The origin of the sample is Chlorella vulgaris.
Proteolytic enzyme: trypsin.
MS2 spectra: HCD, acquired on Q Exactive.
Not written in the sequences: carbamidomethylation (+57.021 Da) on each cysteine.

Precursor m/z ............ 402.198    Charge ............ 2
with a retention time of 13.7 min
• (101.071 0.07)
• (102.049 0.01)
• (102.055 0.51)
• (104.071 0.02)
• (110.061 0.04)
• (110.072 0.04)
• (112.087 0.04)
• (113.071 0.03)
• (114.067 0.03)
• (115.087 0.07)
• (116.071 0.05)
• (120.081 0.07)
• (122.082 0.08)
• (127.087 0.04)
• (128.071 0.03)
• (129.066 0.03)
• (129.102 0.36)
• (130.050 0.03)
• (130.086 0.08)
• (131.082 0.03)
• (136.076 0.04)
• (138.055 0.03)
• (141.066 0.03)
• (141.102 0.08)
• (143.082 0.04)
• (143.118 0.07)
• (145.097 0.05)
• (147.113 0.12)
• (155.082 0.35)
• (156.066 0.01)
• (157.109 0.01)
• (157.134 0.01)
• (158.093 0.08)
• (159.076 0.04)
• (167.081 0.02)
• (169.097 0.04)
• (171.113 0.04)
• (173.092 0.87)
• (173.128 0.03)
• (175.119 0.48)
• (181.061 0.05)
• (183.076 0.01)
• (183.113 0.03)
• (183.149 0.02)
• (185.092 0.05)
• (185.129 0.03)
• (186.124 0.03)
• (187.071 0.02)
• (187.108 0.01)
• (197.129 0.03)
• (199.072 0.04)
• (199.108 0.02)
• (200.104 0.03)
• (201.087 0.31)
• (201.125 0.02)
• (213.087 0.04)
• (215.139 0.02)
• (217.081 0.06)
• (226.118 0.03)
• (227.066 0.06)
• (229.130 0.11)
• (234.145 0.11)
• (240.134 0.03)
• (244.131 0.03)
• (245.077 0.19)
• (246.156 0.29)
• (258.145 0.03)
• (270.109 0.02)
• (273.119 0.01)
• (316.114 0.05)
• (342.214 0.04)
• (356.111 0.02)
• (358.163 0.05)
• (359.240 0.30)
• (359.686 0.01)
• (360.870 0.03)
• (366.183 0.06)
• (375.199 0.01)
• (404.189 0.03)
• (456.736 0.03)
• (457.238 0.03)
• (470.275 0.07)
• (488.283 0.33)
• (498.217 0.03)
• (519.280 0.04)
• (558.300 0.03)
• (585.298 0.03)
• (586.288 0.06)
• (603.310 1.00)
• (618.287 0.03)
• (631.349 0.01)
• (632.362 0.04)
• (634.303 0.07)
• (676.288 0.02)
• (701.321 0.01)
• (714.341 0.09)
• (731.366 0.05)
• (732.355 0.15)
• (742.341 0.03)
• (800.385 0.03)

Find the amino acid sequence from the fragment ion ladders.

The precursor at m/z 402.198, charge 2+, has a neutral mass of 802.381 Da.

From the C-terminus, the y series, with water plus one proton (19.018) as its origin:
y1 175.119: +156.101 = R
y2 246.156: +71.037 = A
y3 359.240: +113.084 = L/I
y4 488.283: +129.043 = E
y5 603.310: +115.027 = D
y6 732.355: +129.045 = E
What remains between the final y ion and the whole peptide (MH+)? 71.03 = A

b series read N-terminus first; origin at a proton (1.007):
b2 201.087: +200.080 = a gap, perhaps A + E
b3 316.114: +115.027 = D

The spectrum is assigned to AEDEIAR, calculated mass 802.382 Da. Telling L from I takes more than these masses.

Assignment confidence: 0.99
Annotated peaks: {"175.119": "y1", "246.156": "y2", "359.240": "y3", "488.283": "y4", "603.310": "y5", "732.355": "y6", "201.087": "b2", "316.114": "b3", "157.109": "y1-H2O", "158.093": "y1-NH3", "229.130": "y2-NH3", "342.214": "y3-NH3", "470.275": "y4-H2O", "585.298": "y5-H2O", "586.288": "y5-NH3", "714.341": "y6-H2O", "358.163": "y6-NH3 2+", "183.076": "b2-H2O", "173.092": "a2", "157.134": "internal IA-CO", "185.129": "internal IA", "217.081": "internal ED-CO", "227.066": "internal ED-H2O", "245.077": "internal ED", "102.055": "immonium E", "112.087": "immonium R-NH3"}